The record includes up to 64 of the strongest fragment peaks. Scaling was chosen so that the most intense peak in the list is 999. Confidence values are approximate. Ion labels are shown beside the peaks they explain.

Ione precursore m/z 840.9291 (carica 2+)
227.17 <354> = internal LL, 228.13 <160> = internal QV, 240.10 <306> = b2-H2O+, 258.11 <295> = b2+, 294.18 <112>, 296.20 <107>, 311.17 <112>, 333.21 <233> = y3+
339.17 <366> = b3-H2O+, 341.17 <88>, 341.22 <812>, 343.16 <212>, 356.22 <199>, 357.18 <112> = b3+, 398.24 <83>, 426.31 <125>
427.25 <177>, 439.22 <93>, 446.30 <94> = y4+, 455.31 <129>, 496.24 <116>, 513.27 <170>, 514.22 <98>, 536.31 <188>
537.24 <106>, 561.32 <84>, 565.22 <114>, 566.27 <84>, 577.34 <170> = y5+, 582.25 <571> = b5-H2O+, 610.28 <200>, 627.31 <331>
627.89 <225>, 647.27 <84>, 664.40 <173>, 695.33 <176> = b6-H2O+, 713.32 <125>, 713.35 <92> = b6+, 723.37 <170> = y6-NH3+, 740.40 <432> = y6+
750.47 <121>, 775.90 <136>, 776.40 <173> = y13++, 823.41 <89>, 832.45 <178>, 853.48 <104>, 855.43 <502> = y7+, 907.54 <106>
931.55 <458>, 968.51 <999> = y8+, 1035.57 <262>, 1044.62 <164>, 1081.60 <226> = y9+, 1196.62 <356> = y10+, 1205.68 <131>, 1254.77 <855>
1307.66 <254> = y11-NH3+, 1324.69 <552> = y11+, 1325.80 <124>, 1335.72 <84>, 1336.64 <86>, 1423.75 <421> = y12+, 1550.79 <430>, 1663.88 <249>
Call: EQVQDLLDYMLSVK
ID confidence: 0.99
Chemical formula: C74H121N17O25S
Error: -0.2 ppm
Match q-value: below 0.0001
Precursor neutral mass: 1679.844 Da
Order taken from the database: S12-K14

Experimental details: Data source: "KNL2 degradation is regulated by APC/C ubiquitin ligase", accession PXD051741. The origin of the sample is Arabidopsis thaliana. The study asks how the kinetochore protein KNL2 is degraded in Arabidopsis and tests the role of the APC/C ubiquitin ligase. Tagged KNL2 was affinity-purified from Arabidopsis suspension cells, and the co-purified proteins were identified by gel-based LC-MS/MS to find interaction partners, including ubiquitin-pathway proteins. Sample conditions: extract: IgG bead affinity purification, in-gel tryptic digest. Cleaved with trypsin. Acquisition was done on maXis.